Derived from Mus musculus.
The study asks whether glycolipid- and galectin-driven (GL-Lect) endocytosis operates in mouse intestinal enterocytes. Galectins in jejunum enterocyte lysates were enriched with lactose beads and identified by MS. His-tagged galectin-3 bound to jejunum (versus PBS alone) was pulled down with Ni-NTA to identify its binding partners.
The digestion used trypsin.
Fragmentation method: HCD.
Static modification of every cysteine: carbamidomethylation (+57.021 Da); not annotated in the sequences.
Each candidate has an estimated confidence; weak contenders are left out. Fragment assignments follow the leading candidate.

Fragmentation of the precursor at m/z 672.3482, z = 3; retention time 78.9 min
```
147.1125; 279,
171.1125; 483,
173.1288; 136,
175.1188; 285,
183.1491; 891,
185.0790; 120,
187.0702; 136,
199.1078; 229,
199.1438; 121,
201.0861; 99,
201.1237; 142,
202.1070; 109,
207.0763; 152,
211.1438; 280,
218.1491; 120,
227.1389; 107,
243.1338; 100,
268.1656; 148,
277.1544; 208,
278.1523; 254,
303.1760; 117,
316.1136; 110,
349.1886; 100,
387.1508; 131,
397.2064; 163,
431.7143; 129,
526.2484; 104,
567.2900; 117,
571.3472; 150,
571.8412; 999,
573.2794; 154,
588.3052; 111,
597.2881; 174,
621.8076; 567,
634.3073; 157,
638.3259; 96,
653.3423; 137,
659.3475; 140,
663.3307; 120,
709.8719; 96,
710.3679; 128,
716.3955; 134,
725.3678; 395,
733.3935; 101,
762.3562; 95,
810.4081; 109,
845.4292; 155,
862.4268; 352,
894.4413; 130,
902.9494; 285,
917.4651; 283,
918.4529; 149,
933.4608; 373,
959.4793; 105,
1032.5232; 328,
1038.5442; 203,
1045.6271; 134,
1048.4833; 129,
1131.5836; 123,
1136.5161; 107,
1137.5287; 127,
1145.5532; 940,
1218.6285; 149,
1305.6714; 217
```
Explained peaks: 147.1125 (y1) | 171.1125 (internal LG) | 173.1288 (internal LS-CO) | 183.1491 (a2) | 187.0702 (internal GE) | 199.1438 (internal VV) | 201.0861 (internal EA) | 201.1237 (internal LS) | 202.1070 (y4-NH3²⁺) | 211.1438 (b2) | 268.1656 (b3) | 278.1523 (y2) | 316.1136 (internal GEE) | 349.1886 (y3) | 387.1508 (internal GEEA) | 397.2064 (b4) | 431.7143 (y8²⁺) | 526.2484 (b5) | 567.2900 (y5) | 597.2881 (b6) | 638.3259 (y6) | 653.3423 (y13²⁺) | 709.8719 (y14²⁺) | 710.3679 (b7) | 725.3678 (y7) | 862.4268 (y8) | 894.4413 (y18-NH3²⁺) | 902.9494 (y18²⁺) | 933.4608 (y9) | 959.4793 (y19²⁺) | 1032.5232 (y10) | 1131.5836 (y11) | 1218.6285 (y12) | 1305.6714 (y13)
Possible identities: {"PLGEEALSSVVAHSAFAAMK": 0.99}
Mods: none
Formula: C89H143N23O28S
Calculated monoisotopic mass: 2014.0194 Da
Mass error: +1.7 ppm
Source protein: Sulfotransferase 2B1 (Sult2b1, O35400)
Protein positions: 228-247
Protein's organism: Mus musculus
Neutral mass: 2014.023 Da